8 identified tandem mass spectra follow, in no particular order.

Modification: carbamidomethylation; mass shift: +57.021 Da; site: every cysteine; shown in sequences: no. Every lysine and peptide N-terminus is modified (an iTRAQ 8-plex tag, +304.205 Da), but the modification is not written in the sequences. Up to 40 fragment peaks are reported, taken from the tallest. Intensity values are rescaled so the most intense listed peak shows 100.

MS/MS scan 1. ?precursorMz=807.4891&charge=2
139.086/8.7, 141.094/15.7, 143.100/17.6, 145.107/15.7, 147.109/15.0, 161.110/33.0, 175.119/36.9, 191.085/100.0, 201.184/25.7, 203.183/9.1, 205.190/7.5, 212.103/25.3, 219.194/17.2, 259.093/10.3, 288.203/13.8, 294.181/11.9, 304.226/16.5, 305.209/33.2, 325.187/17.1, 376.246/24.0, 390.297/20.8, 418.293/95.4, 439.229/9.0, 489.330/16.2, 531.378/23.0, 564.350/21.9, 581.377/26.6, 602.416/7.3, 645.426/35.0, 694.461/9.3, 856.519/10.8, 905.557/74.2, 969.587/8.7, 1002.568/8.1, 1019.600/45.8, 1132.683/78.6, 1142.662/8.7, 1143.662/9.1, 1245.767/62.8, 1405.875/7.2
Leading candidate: ILNPNLPLM(ox)IR, probability 0.99
Peak labels: 418.293 [b1], 1132.683 [y10-CH4SO], 905.557 [y8-CH4SO], 1019.600 [y9-CH4SO], 175.119 [y1], 645.426 [b3], 581.377 [y5-CH4SO], 531.378 [b2], 390.297 [a1], 325.187 [internal LNP], 288.203 [y2], 856.519 [b5], 694.461 [y6-CH4SO], 439.229 [internal LNPN], 969.587 [b6]

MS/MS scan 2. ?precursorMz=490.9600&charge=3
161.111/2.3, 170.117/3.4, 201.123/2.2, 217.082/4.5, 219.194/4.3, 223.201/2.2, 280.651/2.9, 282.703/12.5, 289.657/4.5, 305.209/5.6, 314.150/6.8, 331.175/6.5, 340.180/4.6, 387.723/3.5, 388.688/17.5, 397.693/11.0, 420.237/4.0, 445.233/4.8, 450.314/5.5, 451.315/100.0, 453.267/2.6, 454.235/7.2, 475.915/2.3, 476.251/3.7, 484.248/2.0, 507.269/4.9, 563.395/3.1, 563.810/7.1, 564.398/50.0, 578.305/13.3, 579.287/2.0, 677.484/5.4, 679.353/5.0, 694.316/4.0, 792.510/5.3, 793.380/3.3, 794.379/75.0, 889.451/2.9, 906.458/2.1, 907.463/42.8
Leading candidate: DSATDLLK, probability 0.99
Peak labels: 451.315 [y1], 794.379 [b5], 564.398 [y2], 907.463 [b6], 578.305 [b3], 282.703 [y2++], 305.209 [intact tag], 677.484 [y3], 792.510 [y4], 679.353 [b4], 507.269 [b2], 217.082 [internal TD], 420.237 [b1], 889.451 [b6-H2O]

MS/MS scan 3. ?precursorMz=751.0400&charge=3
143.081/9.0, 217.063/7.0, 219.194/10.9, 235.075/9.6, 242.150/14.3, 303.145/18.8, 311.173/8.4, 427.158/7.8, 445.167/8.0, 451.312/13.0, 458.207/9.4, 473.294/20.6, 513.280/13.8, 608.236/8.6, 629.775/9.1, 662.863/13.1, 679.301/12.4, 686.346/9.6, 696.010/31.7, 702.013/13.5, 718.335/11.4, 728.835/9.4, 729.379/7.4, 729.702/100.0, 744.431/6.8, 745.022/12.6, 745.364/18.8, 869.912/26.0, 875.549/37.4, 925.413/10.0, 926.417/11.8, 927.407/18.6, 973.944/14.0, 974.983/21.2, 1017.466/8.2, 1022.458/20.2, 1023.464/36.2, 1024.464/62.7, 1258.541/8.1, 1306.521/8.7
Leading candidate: EACM(ox)DTYDKPIHF, probability 0.90
Peak labels: 729.702 [precursor-CH4SO+++], 869.912 [b9++], 974.983 [b11++], 473.294 [y5++], 745.364 [precursor-NH3+++], 303.145 [y2], 513.280 [y4], 662.863 [y8++], 1306.521 [b8]

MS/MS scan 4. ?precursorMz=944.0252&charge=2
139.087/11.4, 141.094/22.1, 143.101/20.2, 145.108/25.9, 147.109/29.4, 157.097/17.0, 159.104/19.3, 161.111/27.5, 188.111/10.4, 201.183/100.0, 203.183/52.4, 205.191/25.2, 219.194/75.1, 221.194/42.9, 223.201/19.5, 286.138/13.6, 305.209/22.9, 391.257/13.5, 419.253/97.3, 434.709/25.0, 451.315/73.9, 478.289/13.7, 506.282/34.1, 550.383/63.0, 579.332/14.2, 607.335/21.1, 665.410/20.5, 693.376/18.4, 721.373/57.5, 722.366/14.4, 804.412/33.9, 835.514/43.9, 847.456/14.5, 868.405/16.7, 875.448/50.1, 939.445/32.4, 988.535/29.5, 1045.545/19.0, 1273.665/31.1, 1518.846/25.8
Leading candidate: NSTNM(ox)AIGLDVK, probability 0.99
Peak labels: 419.253 [b1], 451.315 [y1], 550.383 [y2], 721.373 [b4], 875.448 [b6-CH4SO], 835.514 [y5], 506.282 [b2], 804.412 [b5-CH4SO], 939.445 [b6], 1273.665 [b10-CH4SO], 988.535 [b7-CH4SO], 305.209 [intact tag], 607.335 [b3], 665.410 [y3], 1045.545 [b8-CH4SO], 693.376 [a4], 868.405 [b5], 579.332 [a3], 478.289 [a2], 286.138 [internal GLD], 391.257 [a1]

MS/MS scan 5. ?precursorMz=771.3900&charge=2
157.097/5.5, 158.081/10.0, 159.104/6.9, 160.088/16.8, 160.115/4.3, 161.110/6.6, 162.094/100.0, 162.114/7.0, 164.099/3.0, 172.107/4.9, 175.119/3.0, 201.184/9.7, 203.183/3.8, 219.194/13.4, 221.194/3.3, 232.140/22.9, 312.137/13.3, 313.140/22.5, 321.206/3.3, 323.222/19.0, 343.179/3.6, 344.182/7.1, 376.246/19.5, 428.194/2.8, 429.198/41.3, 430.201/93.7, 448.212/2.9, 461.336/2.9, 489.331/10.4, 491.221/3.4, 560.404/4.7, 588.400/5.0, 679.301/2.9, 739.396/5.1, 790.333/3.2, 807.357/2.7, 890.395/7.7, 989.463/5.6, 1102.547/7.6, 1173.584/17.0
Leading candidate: ALVM(ox)QSTGSDGR, probability 0.90
Peak labels: 232.140 [y2], 376.246 [b1], 489.331 [b2], 890.395 [y9-CH4SO], 1102.547 [y11-CH4SO], 989.463 [y10-CH4SO], 739.396 [precursor-CH4SO++], 588.400 [b3], 560.404 [a3], 491.221 [y5], 790.333 [y8-NH3], 175.119 [y1], 461.336 [a2], 679.301 [y7], 807.357 [y8]

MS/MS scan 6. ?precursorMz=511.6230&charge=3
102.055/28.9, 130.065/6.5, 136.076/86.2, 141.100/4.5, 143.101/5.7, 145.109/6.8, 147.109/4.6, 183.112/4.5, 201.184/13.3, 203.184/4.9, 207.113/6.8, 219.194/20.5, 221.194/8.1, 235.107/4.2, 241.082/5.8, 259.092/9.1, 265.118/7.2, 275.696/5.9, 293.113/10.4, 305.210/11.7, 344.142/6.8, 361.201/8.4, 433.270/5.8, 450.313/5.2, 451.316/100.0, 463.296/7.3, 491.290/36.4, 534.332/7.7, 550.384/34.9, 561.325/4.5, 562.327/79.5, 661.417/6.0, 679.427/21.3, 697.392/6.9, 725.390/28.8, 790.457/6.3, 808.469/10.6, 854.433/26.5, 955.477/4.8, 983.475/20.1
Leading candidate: WAYEEVK, probability 0.99
Peak labels: 451.316 [y1], 136.076 [imm(Y)], 562.327 [b2], 491.290 [b1], 550.384 [y2], 102.055 [imm(E)], 725.390 [b3], 854.433 [b4], 679.427 [y3], 983.475 [b5], 305.210 [intact tag], 808.469 [y4], 293.113 [internal YE], 259.092 [internal EE], 534.332 [a2], 463.296 [a1], 265.118 [internal YE-CO], 697.392 [a3], 207.113 [internal AY-CO], 790.457 [y4-H2O], 661.417 [y3-H2O], 275.696 [y2++], 241.082 [internal EE-H2O], 955.477 [a5], 235.107 [internal AY]

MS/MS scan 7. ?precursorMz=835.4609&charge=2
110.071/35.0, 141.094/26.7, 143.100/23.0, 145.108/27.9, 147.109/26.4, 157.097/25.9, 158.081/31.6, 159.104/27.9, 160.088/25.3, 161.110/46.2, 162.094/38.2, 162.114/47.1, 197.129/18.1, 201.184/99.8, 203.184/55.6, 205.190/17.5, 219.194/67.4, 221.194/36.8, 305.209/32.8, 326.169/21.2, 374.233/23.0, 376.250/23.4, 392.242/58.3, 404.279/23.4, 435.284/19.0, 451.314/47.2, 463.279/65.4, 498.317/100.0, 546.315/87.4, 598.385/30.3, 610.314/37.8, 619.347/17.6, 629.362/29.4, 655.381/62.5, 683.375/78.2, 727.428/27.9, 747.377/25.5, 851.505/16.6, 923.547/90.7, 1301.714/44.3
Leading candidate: SAM(ox)HPVEFK, probability 0.99
Peak labels: 923.547 [y5], 546.315 [b3-CH4SO], 683.375 [b4-CH4SO], 463.279 [b2], 392.242 [b1], 451.314 [y1], 610.314 [b3], 110.071 [imm(H)], 305.209 [intact tag], 598.385 [y2], 727.428 [y3], 747.377 [b4], 326.169 [internal PVE], 435.284 [a2]

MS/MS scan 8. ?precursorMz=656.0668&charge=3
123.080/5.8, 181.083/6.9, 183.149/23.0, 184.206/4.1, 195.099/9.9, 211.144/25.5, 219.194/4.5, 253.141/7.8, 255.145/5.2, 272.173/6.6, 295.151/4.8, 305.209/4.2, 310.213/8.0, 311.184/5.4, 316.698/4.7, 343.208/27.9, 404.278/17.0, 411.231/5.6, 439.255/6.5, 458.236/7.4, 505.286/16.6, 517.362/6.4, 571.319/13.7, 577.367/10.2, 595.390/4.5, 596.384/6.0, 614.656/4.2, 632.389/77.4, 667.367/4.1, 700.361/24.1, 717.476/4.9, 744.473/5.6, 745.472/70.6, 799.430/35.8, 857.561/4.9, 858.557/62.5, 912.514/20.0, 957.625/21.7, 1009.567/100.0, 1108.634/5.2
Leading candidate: VLDILVPLVELDAPR, probability 0.99
Peak labels: 1009.567 [y9], 632.389 [b3], 745.472 [b4], 858.557 [b5], 799.430 [y7], 343.208 [y3], 211.144 [internal PL], 700.361 [y6], 183.149 [internal PL-CO], 957.625 [b6], 912.514 [y8], 404.278 [b1], 505.286 [y9++], 571.319 [y5], 310.213 [internal LVP], 458.236 [y4], 272.173 [y2], 439.255 [internal PLVE], 517.362 [b2], 255.145 [y2-NH3], 1108.634 [y10], 717.476 [a4], 667.367 [internal PLVELD]

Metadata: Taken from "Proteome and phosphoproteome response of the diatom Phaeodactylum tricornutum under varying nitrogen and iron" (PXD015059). The specimen is from Phaeodactylum tricornutum. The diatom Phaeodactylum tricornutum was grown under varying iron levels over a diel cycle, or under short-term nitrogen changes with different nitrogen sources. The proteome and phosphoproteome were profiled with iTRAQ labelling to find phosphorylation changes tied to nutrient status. The proteins underwent trypsin digestion. The instrument was LTQ Orbitrap Velos.